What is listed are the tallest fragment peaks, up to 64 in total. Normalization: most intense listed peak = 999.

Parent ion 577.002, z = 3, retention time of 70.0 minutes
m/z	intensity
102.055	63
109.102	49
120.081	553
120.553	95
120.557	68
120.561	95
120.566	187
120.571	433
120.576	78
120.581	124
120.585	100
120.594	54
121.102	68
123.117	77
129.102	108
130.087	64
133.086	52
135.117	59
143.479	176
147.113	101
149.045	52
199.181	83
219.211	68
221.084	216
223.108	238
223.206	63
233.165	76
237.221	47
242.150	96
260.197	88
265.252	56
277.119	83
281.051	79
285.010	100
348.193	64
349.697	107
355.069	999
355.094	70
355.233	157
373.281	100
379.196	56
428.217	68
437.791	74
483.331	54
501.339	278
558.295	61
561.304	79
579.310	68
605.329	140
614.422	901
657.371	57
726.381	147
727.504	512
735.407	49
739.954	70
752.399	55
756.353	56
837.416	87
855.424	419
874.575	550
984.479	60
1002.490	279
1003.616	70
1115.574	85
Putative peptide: SYKTVFEFLIQLLK, probability 99%
Modified residues: none | Monoisotopic mass: 1727.9862 Da | Backbone bonds with an ion: 11 of 13 | Observed mass: 1727.984 Da | Order not shown by the fragments: S1-Y2, T4-V5
Matched peaks:
| m/z | ion |
|---|---|
| 102.06 | imm. E |
| 120.08 | imm. F |
| 129.10 | y(1)-H2O |
| 130.09 | y(1)-NH3 |
| 147.11 | y(1) |
| 223.11 | a(2) |
| 242.15 | int. IQ |
| 260.20 | y(2) |
| 277.12 | int. FE |
| 348.19 | int. TVF |
| 355.23 | int. LIQ |
| 373.28 | y(3) |
| 379.20 | b(3) |
| 428.22 | b(7)^2 |
| 437.79 | y(7)^2 |
| 483.33 | y(4)-H2O |
| 501.34 | y(4) |
| 558.30 | b(9)^2 |
| 561.30 | b(5)-H2O |
| 579.31 | b(5) |
| 614.42 | y(5) |
| 726.38 | b(6) |
| 727.50 | y(6) |
| 735.41 | b(12)^2 |
| 739.95 | y(12)^2 |
| 837.42 | b(7)-H2O |
| 855.42 | b(7) |
| 874.58 | y(7) |
| 984.48 | b(8)-H2O |
| 1002.49 | b(8) |
| 1003.62 | y(8) |
| 1115.57 | b(9) |

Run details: Sample from Caenorhabditis elegans. The study asks how the C. elegans dosage compensation condensin IDC is recruited to the X chromosomes and identifies SDC-3 as an adaptor binding the DPY-27 elbow. Purified recombinant condensin IDC subcomplexes and SDC-3 fragments were cross-linked with BS3 and analysed by cross-linking mass spectrometry to support cryo-EM structural modelling. Conditions of this sample: treatment: BS3 cross-linking; dose: 0.5 mM BS3; extract: in-gel trypsin digest of cross-linked bands. Digestion of the proteins employed trypsin. Instrument used: Orbitrap Ascend.